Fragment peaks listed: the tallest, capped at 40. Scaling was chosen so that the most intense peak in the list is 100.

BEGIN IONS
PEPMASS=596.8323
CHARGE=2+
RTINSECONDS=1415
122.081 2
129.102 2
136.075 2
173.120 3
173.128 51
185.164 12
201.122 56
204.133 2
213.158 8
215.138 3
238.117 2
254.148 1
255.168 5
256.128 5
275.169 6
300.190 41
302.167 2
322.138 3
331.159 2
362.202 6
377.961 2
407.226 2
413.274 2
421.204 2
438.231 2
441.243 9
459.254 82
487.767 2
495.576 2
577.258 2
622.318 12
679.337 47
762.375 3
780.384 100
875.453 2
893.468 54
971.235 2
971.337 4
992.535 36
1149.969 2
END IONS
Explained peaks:
- y2+, 204.133
- y3+, 275.169
- y4+, 362.202
- y5+, 459.254
- y6+, 622.318
- y7+, 679.337
- y8+, 780.384
- y9+, 893.468
- y10+, 992.535
- b2+, 201.122
- b3+, 300.190
- b4+, 413.274
- y1-H2O+, 129.102
- y5-H2O+, 441.243
- y8-H2O+, 762.375
- y9-H2O+, 875.453
- y9-H2O++, 438.231
- y10-H2O++, 487.767
- a2+, 173.128
- internal IV-CO, 185.164
- internal IV, 213.158
- internal IT, 215.138
- internal PSA-H2O, 238.117
- internal PSA, 256.128
- internal TGY, 322.138
- Imm-Y, 136.075
Interpretation: SIVITGYPSAGK
P(correct): 0.99
Mods: none
Cleavages seen: 9 of 11
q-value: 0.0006
Measured neutral mass: 1191.650 Da
Residues the ladder does not order: S1-I2, G11-K12

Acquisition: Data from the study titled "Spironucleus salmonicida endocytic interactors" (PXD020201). The sample under study is from Spironucleus salmonicida. Conditions of this sample: extract: native anti-HA co-immunoprecipitation eluate. Protease: trypsin. Spectra were acquired on Orbitrap Fusion Lumos.